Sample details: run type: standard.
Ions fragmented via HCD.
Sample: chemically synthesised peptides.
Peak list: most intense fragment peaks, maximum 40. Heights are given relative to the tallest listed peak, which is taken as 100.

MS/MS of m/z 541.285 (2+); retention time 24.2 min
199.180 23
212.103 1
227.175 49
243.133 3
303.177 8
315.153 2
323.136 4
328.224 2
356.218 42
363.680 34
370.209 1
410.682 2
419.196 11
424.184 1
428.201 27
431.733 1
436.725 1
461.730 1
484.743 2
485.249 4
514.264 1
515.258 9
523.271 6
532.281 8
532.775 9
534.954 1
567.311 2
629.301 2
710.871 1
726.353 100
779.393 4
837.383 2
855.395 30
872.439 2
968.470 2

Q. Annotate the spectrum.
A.
303.177 y2
515.258 y4
629.301 y5
315.153 y5++
726.353 y6
363.680 y6++
855.395 y7
428.201 y7++
968.470 y8
484.743 y8++
227.175 b2
356.218 b3
567.311 b5
779.393 b7
837.383 y7-H2O
419.196 y7-H2O++
199.180 a2
328.224 a3
532.281 parent-H2O++
532.775 parent-NH3++
212.103 internal-PN
243.133 internal-LE
424.184 internal-PNPD

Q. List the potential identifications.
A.
1. LLEPNPDQR	99%

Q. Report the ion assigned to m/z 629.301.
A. The m/z 629.301 peak is y5, meaning the last 5 residues (NPDQR), charge 1+.